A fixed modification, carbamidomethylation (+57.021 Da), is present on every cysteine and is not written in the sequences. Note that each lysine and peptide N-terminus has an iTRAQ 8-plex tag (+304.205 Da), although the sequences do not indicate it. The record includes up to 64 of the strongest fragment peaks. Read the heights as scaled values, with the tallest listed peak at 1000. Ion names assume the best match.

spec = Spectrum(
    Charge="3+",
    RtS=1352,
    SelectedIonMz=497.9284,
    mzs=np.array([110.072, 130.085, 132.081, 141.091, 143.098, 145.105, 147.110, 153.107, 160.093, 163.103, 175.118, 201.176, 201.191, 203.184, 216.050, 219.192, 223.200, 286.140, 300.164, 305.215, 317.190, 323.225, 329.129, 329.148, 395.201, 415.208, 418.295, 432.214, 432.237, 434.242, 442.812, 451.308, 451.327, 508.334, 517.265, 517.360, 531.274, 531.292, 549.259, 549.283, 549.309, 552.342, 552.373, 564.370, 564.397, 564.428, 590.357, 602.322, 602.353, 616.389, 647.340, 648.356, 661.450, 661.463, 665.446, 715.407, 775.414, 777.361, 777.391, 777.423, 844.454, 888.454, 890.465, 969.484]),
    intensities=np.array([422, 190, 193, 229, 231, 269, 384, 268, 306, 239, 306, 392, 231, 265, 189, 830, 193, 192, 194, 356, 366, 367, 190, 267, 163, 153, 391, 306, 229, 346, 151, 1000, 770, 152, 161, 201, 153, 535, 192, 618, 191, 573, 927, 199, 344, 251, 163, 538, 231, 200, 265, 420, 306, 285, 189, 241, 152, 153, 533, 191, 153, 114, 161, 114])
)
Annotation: 175.118: y1; 286.140: int AVD; 300.164: y3-NH3; 317.190: y3; 432.214: y4; 531.274: b2-H2O; 531.292: y5; 549.283: b2; 602.322: y6; 648.356: b3; 715.407: y7; 777.391: b4; 844.454: y8; 890.465: b5
Peptide call: EDVELAVDAAR
Estimated probability: 99%
Lower-ranked matches: n/a
Mods: only the fixed ones | Molecular formula: C56[13C]7H106N17[15N]O23 | Mass error: -16.7 ppm | Explained intensity: 24% | Backbone bonds with an ion: 8 of 10 | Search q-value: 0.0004 | Neutral mass: 1490.763 Da | Order not shown by the fragments: E1-D2

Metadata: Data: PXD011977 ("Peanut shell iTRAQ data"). The sample originates from Arachis hypogaea. Experimental condition: run type: fraction series; material: shell; extract: high-pH reversed-phase peptide fraction; itraq channels: mixed treatment conditions. Proteins were cut into peptides with trypsin. Which instrument? TripleTOF 5600.